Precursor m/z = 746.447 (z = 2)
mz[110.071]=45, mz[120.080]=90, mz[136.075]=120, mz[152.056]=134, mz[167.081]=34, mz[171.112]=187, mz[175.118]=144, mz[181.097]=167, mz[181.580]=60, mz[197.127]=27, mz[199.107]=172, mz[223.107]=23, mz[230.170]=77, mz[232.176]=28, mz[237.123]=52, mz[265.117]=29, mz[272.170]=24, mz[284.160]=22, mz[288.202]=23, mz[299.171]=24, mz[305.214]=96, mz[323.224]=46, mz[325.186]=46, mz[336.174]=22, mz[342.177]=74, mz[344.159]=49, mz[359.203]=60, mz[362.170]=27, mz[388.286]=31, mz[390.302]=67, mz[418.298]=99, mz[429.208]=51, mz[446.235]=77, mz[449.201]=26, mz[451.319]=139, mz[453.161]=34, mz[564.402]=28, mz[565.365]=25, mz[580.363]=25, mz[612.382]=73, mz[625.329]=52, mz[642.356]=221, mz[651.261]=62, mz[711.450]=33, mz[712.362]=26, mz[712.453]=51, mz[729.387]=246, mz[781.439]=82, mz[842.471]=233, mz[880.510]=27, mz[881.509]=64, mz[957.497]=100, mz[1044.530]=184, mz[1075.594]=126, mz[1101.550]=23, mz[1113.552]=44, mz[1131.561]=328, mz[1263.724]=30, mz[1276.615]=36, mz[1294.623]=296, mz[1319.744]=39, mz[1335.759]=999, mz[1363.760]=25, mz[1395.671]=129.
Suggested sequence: (+304.21)-IFSEVPVQLR
Posterior probability: 0.90
Mods: a TMTpro tag on the N-terminus | Theoretical neutral mass: 1490.8782 Da | Order not fixed by the main ion series: S3-E4, P6-Q8
Peak assignments:
* 175.118 = y1
* 418.298 = b1
* 305.214 = cleaved tag
* 120.080 = imm. F
* 781.439 = b4
* 612.382 = y5
* 390.302 = a1
* 711.450 = y6
* 880.510 = b5
* 565.365 = b2
* 288.202 = y2

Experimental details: Sample from Mus musculus. The study asks whether the phosphatases Phlpp1 and Phlpp2 regulate endochondral ossification and how their loss changes chondrocyte signaling. Chondrocytes from wild type, Phlpp1-/-, Phlpp2-/- and Phlpp1/2 double knockout mice were profiled by TMTpro-multiplexed total and phospho-proteomics, alongside transcriptomics. Sample details: material: chondrocytes; extract: phosphopeptide enriched (Fe-NTA); fraction: 01. enzyme=trypsin. MS used: Orbitrap Fusion Lumos.